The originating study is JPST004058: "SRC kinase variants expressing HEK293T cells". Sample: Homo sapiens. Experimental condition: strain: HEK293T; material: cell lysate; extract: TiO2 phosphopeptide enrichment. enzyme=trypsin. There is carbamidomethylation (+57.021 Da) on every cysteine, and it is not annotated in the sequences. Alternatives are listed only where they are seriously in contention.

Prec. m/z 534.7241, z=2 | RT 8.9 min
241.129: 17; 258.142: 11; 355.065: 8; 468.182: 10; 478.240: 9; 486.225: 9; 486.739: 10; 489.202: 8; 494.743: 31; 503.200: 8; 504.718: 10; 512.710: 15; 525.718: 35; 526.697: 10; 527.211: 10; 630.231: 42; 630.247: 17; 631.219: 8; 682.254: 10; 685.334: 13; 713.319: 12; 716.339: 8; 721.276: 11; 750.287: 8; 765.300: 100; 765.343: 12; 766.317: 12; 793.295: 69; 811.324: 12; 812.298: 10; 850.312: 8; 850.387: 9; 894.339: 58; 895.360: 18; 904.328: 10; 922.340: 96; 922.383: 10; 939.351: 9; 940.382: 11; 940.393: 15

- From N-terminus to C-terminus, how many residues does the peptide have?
  Its length is 7 residues.

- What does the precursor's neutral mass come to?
  It is 1067.434 Da, since (m/z − 1.00728) × 2 gives that value.

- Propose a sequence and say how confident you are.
  TREY[Phospho]YEK (highly likely, 90%); TREYY[Phospho]EK (less likely, 5%)

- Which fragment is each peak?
  241.129 b2-NH3 | 258.142 y2-H2O | 525.718 precursor-H2O^2+ | 630.231 b4 | 682.254 y4 | 765.300 a5 | 793.295 b5 | 894.339 a6 | 904.328 b6-H2O | 922.340 b6

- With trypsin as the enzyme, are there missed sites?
  1, after R2.

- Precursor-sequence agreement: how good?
  m/z calculated: 534.7235. Resulting error: +1.1 ppm.